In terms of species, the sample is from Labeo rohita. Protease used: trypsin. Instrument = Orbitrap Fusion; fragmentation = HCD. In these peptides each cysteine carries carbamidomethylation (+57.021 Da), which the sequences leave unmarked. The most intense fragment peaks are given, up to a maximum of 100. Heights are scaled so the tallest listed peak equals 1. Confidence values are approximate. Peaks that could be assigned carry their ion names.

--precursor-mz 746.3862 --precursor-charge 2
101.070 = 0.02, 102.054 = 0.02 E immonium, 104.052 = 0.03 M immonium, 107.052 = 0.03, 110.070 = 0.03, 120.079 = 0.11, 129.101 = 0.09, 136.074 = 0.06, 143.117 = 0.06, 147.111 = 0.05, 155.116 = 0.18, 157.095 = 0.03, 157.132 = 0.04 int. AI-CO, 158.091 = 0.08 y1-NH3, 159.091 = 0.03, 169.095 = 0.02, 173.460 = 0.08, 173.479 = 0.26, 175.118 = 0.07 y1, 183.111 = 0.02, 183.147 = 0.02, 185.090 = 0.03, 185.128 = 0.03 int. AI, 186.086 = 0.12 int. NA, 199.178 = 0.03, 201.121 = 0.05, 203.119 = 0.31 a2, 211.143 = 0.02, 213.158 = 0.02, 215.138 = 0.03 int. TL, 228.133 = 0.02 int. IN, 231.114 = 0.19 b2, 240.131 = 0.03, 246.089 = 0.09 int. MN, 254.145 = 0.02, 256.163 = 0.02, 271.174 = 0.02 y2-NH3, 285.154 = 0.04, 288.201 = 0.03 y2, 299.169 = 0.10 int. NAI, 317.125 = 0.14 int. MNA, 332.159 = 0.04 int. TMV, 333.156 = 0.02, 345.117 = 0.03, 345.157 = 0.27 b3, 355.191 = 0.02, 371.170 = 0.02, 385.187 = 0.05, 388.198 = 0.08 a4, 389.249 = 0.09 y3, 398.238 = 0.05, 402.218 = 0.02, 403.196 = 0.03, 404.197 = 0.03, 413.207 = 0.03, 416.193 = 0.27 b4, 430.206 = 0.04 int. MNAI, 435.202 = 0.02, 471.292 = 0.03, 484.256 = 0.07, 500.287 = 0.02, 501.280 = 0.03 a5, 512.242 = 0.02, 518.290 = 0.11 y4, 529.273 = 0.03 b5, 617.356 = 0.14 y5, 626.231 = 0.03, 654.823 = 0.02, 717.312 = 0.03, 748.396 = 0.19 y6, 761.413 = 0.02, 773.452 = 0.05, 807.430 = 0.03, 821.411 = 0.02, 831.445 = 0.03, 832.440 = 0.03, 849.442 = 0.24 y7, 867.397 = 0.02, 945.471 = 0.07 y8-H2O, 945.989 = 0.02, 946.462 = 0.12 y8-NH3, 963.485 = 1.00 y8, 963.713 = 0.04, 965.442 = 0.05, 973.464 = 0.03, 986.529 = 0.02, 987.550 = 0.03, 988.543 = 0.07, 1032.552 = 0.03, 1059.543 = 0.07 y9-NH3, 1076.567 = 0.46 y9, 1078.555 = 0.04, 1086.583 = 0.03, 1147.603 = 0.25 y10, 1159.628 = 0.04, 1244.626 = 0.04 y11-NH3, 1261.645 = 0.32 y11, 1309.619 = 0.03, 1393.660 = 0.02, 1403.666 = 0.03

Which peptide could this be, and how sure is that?
VMNAINTMVETLR
Assignment confidence: 99%

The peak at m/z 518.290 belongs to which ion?
At m/z 518.290: y4, corresponding to the last 4 residues (ETLR), charge 1+.

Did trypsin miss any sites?
None.